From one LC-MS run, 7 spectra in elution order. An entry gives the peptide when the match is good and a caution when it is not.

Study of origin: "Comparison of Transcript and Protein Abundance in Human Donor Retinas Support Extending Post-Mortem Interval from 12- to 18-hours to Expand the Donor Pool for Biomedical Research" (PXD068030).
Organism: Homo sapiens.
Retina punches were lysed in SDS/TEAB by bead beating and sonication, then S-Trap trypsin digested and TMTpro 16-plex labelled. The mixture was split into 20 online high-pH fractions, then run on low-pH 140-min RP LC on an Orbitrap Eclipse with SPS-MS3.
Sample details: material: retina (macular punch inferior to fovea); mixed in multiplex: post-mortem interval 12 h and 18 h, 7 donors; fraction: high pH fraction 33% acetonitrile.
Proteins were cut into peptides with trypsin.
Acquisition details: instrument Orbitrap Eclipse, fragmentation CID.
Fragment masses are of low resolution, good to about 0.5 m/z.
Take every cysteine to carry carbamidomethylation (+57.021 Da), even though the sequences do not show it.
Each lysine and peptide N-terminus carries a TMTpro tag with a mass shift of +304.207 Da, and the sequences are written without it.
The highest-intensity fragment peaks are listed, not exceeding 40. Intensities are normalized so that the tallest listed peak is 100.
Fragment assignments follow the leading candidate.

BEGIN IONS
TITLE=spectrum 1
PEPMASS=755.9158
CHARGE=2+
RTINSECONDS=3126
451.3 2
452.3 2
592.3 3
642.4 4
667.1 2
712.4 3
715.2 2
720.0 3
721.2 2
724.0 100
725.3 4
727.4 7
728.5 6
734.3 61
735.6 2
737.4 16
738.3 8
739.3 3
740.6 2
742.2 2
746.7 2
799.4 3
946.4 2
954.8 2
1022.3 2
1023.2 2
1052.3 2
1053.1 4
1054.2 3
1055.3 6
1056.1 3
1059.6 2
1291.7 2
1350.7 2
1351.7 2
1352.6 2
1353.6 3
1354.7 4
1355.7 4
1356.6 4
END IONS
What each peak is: y1 +K at 451.3
Putative IDs:
1. M[Oxidation]LFSTCK: 90%

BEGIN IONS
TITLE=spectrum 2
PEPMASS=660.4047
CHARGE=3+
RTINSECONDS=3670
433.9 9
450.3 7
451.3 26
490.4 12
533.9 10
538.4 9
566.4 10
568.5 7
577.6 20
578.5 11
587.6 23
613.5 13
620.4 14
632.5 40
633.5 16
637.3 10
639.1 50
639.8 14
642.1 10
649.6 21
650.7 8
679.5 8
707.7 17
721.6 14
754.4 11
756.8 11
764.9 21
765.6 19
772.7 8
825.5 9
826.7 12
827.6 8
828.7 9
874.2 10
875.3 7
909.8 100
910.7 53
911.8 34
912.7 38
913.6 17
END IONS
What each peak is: y1 +K at 451.3, y2 +D at 566.4, y3 +I at 679.5, y4 +F at 826.7, b2++ +KE at 433.9, b3++ +L at 490.4, b4++ +S at 533.9, b5++ +S at 577.6, b7++ +FI at 707.7, b8++ +D at 764.9, b5-H2O++ at 568.5, b6-H2O++ at 642.1, y4 isotope at 827.6
Putative IDs:
1. KELSSFIDK: 99%

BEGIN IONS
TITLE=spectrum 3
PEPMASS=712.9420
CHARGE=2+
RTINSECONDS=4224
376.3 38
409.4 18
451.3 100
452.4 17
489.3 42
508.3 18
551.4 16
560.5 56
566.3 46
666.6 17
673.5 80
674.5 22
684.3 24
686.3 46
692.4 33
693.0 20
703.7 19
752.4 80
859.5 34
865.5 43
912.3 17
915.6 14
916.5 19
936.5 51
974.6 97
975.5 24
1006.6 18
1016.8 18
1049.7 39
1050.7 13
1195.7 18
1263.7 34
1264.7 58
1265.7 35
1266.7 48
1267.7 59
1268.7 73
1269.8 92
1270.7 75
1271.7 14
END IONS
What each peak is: y1 +K at 451.3, y2 +D at 566.3, y3 +W at 752.4, y4 +L at 865.5, y5 +A at 936.5, y6 +L at 1049.7, b1 +A at 376.3, b2 +L at 489.3, b3 +A at 560.5, b4 +L at 673.5, b5 +W at 859.5, b6 +D at 974.6, precursor-H2O++ at 703.7, y1 isotope at 452.4, b4 isotope at 674.5, b6 isotope at 975.5, y6 isotope at 1050.7
Putative IDs:
1. ALALWDK: 99%

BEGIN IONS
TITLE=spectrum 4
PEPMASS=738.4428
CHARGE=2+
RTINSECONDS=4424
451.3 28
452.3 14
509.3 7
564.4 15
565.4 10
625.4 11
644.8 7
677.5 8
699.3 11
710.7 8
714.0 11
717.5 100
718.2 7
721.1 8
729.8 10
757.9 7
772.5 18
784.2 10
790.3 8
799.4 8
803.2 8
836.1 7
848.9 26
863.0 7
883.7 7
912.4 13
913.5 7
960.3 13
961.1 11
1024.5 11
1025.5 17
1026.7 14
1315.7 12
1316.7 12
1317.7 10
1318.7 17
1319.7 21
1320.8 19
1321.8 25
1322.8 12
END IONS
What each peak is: y1 +K at 451.3, y2 +L at 564.4, y3 +I at 677.5, y6 +SME at 1024.5, b1 +F at 452.3, b4 +SME at 799.4, b5 +I at 912.4, b6 +L at 1025.5, b5 isotope at 913.5
Putative IDs:
1. FSMEILK: 75%
2. FSMELLK: 15%
Mass alone cannot separate the I and L versions.

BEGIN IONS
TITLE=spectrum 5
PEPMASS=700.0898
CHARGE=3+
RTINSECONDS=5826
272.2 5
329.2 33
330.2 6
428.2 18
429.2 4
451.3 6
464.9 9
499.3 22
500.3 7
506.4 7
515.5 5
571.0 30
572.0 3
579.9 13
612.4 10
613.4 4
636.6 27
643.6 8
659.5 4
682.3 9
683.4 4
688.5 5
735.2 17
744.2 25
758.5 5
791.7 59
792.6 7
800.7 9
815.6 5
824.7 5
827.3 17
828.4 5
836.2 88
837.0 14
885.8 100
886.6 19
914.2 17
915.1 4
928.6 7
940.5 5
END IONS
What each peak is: y2 +PR at 272.2, y3 +G at 329.2, y4 +V at 428.2, y5 +A at 499.3, y6 +L at 612.4, y9 +LQS at 940.5, b3 +IQI at 659.5, b4 +V at 758.5, b5 +G at 815.6, b6 +L at 928.6, b6++ at 464.9, b8++ +TE at 579.9, b9++ +L at 636.6, b11++ +QS at 744.2, b12++ +L at 800.7, b13++ +A at 836.2, b14++ +V at 885.8, b15++ +G at 914.2, y7-NH3 at 682.3, b8-H2O++ at 571.0, b11-H2O++ at 735.2, b12-H2O++ at 791.7, y8 or b13-H2O++ at 827.3, y4 isotope at 429.2, y5 isotope at 500.3, y6 isotope at 613.4, y7-NH3 isotope at 683.4
Putative IDs:
1. IQIVGLTELQSLAVGPR: 99%

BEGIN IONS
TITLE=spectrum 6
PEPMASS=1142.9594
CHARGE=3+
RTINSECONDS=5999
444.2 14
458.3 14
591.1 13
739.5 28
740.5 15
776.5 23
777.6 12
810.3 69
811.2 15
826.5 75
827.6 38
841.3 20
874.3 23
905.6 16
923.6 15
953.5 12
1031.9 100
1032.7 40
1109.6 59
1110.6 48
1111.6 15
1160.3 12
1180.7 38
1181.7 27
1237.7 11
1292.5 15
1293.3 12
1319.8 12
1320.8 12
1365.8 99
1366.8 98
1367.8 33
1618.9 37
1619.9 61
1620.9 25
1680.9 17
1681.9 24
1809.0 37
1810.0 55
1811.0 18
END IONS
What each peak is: y4 at 458.3, y7 +PAL at 739.5, y8 +S at 826.5, y11 +PSV at 1109.6, y13 +PL at 1319.8, y16 +PDS at 1618.9, y16++ at 810.3, y17++ +Q at 874.3, y20++ +PAF at 1031.9, b5 at 776.5, b6 +F at 923.6, b9++ +SGI at 591.1, b10 +G at 1237.7, b11 +Q at 1365.8, b14 +PAF at 1680.9, b14++ at 841.3, b15 +Q at 1809.0, b16++ +P at 953.5, b9 or y23++ at 1180.7, y7 isotope at 740.5, b5 isotope at 777.6, y8 isotope at 827.6, y11 isotope at 1110.6, y13 isotope at 1320.8, b11 isotope at 1366.8
Putative IDs:
1. GLTTVFSGIGQPAFQPDSPLPSVSPALSPVR: 90%

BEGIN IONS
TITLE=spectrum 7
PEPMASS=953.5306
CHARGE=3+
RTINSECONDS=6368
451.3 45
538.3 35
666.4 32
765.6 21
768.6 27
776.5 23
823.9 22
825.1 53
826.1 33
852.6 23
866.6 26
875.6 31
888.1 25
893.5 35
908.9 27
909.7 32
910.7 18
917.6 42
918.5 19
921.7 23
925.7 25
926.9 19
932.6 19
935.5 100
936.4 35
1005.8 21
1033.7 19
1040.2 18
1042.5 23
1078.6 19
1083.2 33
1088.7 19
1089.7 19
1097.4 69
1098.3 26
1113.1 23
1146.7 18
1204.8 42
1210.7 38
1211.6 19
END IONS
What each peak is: y1 +K at 451.3, y2 +S at 538.3, y3 +Q at 666.4, y5 +NL at 893.5, y8 +TSE at 1210.7, b8 at 1033.7, b9 +I at 1146.7, b12++ +FNQ at 768.6, b13++ +L at 825.1, b14++ +T at 875.6, b18++ at 1097.4, b20++ +QS at 1204.8, b14-H2O++ at 866.6, y8 isotope at 1211.6
Putative IDs:
1. SGILAAESIFNQLTSENLQSK: 90%